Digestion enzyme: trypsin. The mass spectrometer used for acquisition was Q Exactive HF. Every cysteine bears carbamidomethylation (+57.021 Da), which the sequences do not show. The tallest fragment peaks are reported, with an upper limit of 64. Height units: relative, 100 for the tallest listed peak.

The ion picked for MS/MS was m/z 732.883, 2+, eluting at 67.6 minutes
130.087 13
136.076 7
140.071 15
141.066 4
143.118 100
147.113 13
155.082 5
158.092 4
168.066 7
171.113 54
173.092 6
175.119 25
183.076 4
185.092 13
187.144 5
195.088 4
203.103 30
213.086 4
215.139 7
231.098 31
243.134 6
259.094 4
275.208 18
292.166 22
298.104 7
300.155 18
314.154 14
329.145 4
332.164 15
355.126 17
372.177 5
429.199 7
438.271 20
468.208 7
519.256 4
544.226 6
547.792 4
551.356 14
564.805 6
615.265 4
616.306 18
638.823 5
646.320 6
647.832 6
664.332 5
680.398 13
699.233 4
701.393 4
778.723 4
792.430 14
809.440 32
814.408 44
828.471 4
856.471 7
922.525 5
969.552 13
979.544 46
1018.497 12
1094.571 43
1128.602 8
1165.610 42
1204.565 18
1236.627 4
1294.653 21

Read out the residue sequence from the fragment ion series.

Neutral precursor mass: 1463.751 Da, from m/z 732.883 at charge 2+.

Stepping through the y ions from the C-terminus, beginning from water plus a proton (19.018):
y1 147.113: +128.095 = K
y2 275.208: +128.095 = K
y3 438.271: +163.063 = Y
y4 551.356: +113.085 = L/I
y5 680.398: +129.042 = E
y6 809.440: +129.042 = E
y7 922.525: +113.085 = L/I
y8 979.544: +57.019 = G
y9 1094.571: +115.027 = D
y10 1165.610: +71.039 = A
y11 1294.653: +129.043 = E
The whole peptide (MH+) lies 170.11 above the last y ion, matching a gap that fits A + V, or G + L/I (order open)

b series, N-terminal end first, starting from the mass of a proton (1.007):
b2 171.113: +170.106 = a gap that fits A + V, or G + L/I (order open)
b3 300.155: +129.042 = E

Partial sequence: [170.106 Da]EADGLEELYKK. I and L are not distinguished.

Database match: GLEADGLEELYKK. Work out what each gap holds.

170.106 = GL (calculated 170.106)
The whole peptide comes to 1463.751 Da, against 1463.751 measured.

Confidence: very strong, 99%
Labelled peaks:
y1-NH3	130.087
imm. Y	136.076
a2	143.118
y1	147.113
b2	171.113
int LE-CO	215.139
int EE-CO	231.098
int LE	243.134
int EE	259.094
y2	275.208
int YK	292.166
b3	300.155
int LEE	372.177
int LEAD	429.199
y3	438.271
b5-H2O	468.208
y9^2	547.792
y4	551.356
y11-H2O^2	638.823
y11^2	647.832
y5	680.398
y6	809.440
y7	922.525
y8	979.544
y9	1094.571
y10	1165.610
y11	1294.653